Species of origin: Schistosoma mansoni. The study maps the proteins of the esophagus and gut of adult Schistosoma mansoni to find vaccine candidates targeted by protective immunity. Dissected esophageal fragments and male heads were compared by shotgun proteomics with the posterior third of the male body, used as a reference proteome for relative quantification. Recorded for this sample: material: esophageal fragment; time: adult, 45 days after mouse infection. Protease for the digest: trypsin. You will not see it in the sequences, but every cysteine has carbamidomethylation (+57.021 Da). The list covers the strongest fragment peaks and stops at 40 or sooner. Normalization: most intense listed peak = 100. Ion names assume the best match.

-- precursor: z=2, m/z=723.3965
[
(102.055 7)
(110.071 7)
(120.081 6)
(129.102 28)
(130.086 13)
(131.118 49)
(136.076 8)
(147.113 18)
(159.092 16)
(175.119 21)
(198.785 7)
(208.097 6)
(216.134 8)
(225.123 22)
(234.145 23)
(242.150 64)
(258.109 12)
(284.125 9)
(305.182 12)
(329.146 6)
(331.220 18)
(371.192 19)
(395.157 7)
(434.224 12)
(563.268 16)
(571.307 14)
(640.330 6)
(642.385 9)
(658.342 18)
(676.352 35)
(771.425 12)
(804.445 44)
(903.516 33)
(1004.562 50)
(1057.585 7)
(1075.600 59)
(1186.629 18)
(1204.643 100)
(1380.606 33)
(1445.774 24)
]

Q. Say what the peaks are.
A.
- 1204.643: y(11)
- 242.150: b(2)
- 1075.600: y(10)
- 1004.562: y(9)
- 804.445: y(7)
- 676.352: y(6)
- 903.516: y(8)
- 129.102: y(1)-H2O
- 234.145: y(2)
- 225.123: b(2)-NH3
- 371.192: b(3)
- 147.113: y(1)
- 1186.629: y(11)-H2O
- 658.342: y(6)-H2O
- 563.268: y(5)
- 571.307: b(10)++
- 130.086: y(1)-NH3
- 258.109: QE internal
- 434.224: y(4)
- 305.182: y(3)
- 216.134: y(2)-H2O
- 102.055: Imm-E
- 1057.585: y(10)-H2O
- 329.146: QEA internal

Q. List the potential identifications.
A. LQEATVKLEEASK
How sure: 99%

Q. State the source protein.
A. Tropomyosin-2 (P42638), residues 106 to 118 (not unique: other genes encoding it, 6).

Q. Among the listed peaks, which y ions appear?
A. y1, y2, y3, y4, y5, y6, y7, y8, y9, y10 and y11.

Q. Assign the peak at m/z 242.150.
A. mz=242.150; ion=b(2); description=the first 2 residues (LQ), charge 1+